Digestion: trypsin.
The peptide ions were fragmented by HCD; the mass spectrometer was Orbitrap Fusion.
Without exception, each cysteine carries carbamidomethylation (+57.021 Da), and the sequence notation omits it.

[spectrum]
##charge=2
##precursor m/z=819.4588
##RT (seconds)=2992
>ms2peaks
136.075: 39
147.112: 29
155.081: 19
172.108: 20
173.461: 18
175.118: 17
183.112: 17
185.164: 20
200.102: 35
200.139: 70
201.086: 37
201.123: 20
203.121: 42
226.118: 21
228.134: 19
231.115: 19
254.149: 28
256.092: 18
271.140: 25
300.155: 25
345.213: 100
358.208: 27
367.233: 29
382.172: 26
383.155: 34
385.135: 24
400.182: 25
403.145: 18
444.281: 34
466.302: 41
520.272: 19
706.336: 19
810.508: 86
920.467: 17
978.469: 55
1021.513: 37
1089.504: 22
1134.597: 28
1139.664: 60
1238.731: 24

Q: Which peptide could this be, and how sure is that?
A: QAAEVSEIPVGIVPTK, 99%

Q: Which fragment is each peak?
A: 147.112 = y1, 172.108 = a2, 200.102 = b2, 254.149 = internal PVG, 271.140 = b3, 300.155 = internal AEV, 345.213 = y3, 367.233 = internal IPVG, 382.172 = b4-H2O, 383.155 = b4-NH3, 400.182 = b4, 444.281 = y4, 466.302 = internal PVGIV, 810.508 = y8, 1139.664 = y11, 1238.731 = y12

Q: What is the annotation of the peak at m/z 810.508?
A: The ion at m/z 810.508 is y8, corresponding to the last 8 residues (PVGIVPTK), charge 1+.